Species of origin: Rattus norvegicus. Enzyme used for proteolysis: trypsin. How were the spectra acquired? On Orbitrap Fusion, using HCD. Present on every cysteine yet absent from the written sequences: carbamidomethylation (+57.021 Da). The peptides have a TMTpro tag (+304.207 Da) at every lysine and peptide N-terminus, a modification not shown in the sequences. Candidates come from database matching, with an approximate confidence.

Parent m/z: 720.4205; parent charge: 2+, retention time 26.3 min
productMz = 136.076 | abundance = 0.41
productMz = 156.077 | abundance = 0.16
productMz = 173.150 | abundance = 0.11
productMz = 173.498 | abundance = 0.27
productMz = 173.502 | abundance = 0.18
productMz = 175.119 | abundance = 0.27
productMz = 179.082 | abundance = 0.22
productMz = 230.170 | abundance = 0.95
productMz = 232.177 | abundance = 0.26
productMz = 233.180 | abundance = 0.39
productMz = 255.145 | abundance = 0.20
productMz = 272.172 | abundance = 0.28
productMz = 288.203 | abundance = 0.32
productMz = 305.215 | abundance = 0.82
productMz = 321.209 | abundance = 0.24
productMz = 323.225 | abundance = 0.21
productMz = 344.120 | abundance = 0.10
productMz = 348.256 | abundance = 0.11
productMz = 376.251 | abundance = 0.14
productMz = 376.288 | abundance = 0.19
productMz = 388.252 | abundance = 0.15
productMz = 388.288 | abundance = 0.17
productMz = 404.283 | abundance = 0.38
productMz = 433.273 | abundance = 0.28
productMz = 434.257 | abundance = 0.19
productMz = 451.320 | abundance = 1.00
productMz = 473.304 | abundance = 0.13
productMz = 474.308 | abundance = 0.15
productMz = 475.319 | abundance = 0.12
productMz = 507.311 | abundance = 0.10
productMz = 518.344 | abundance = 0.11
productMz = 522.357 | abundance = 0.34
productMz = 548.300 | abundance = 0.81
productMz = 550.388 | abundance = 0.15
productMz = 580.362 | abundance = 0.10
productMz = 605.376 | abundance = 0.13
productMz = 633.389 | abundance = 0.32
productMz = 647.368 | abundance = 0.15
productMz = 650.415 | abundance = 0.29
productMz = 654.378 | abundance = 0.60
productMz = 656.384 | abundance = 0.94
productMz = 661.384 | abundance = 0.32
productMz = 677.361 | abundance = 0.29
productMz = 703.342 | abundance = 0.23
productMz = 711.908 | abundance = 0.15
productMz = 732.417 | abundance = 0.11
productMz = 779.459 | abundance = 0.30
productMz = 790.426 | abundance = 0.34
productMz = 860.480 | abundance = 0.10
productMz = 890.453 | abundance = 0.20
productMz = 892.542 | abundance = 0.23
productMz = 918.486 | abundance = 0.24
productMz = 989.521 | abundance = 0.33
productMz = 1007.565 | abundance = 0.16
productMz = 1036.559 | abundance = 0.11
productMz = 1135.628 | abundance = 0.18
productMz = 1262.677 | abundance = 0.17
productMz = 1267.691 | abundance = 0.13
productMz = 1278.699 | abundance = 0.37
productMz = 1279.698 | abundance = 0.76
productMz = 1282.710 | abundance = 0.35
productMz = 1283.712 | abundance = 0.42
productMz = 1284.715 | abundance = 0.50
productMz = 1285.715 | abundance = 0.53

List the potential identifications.
QDLEQAK
Probability: 99%

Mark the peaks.
305.215 cleaved tag; 433.273 b1; 451.320 y1; 522.357 y2; 548.300 b2; 633.389 a3; 650.415 y3; 661.384 b3; 711.908 precursor-17^2+; 779.459 y4; 790.426 b4; 892.542 y5; 918.486 b5; 989.521 b6; 1007.565 y6